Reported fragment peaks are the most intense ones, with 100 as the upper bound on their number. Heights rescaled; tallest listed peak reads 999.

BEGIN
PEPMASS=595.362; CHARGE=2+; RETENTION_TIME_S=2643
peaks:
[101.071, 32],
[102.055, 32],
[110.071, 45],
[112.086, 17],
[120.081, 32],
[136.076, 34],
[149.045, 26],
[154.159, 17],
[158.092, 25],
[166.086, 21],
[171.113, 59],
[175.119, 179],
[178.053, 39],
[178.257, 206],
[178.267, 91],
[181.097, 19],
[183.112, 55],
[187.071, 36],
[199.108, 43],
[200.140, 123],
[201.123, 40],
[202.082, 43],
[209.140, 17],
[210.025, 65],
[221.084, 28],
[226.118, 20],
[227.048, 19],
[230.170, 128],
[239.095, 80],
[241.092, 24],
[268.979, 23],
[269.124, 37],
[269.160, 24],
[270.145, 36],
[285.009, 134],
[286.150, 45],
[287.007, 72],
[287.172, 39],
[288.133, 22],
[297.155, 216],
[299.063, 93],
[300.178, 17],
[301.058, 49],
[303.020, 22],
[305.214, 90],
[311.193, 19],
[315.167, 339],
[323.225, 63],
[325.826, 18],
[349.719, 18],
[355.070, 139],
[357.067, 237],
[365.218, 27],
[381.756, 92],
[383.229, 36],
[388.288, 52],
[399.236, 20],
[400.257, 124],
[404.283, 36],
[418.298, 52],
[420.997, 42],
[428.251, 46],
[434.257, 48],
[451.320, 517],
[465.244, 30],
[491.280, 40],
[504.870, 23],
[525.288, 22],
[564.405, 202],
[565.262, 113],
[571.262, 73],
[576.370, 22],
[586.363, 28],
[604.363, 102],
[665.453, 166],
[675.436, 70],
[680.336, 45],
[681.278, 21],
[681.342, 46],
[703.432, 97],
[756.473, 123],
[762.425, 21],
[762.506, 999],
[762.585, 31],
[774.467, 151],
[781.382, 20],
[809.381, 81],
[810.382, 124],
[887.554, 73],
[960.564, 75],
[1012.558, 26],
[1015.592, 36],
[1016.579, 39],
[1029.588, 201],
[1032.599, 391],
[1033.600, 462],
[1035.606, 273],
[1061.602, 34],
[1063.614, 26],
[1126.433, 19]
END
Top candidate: [+304.2071]-EGLVALQR [fairly high, 90%]
Modified residues: a TMTpro tag on the N-terminus; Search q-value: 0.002; Order not fixed by the main ion series: none
Peak annotations: 175.119 = y1, 774.467 = b5, 756.473 = y7, 604.363 = b3, 703.432 = b4, 305.214 = whole tag, 887.554 = b6, 675.436 = a4, 434.257 = b1, 286.150 = y2-NH3, 491.280 = b2, 101.071 = Q immonium, 102.055 = E immonium, 586.363 = y5, 158.092 = y1-NH3, 576.370 = a3, 399.236 = y3-NH3, 112.086 = R-NH3 immonium

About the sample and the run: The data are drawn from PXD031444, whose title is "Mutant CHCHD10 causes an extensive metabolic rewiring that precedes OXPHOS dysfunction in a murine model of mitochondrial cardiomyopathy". Origin (species): Mus musculus. The protein sample was treated with trypsin for digestion. For these measurements the instrument was Orbitrap Fusion Lumos and fragmentation was done by HCD.